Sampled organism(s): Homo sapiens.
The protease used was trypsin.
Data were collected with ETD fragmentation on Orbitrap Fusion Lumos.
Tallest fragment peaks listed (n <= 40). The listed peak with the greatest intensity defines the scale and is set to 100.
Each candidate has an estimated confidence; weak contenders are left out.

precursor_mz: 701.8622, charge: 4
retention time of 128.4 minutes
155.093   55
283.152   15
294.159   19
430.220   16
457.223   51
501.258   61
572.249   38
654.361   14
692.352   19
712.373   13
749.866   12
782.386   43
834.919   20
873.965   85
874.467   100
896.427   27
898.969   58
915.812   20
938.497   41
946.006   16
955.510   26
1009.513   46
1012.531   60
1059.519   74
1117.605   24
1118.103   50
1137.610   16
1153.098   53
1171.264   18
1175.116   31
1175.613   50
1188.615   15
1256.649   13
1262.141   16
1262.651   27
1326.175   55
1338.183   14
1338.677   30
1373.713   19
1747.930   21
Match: HQFAWPFQQPVDAVKLNLPDYYK
Match probability: 99%
Competing matches: n/a
Modifications: none; Chemical formula: C135H190N32O34; Theoretical neutral mass: 2803.4122 Da; Precursor mass error: +2.7 ppm; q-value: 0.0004; Protein match: Bromodomain-containing protein 4 (BRD4, O60885); Species: Homo sapiens
Annotated peaks:
155.093   55 c1
283.152   15 c2
294.159   19 z2
430.220   16 c3
457.223   51 z3
501.258   61 c4
572.249   38 z4
654.361   14 z11++
692.352   19 c11++
712.373   13 ?
749.866   12 c12++
782.386   43 z6
834.919   20 c14++
873.965   85 z15++
874.467   100 z15++ isotope
896.427   27 z7
898.969   58 c15++
915.812   20 ?
938.497   41 ?
946.006   16 ?
955.510   26 c16++
1009.513   46 z8
1012.531   60 c17++
1059.519   74 c8
1117.605   24 c19++
1118.103   50 c19++ isotope
1137.610   16 z9
1153.098   53 z19++
1171.264   18 ?
1175.116   31 c20++
1175.613   50 c20++ isotope
1188.615   15 z20++
1256.649   13 c21++
1262.141   16 z21++
1262.651   27 z21++ isotope
1326.175   55 z22++
1338.183   14 c22++
1338.677   30 c22++ isotope
1373.713   19 ?
1747.930   21 z15+H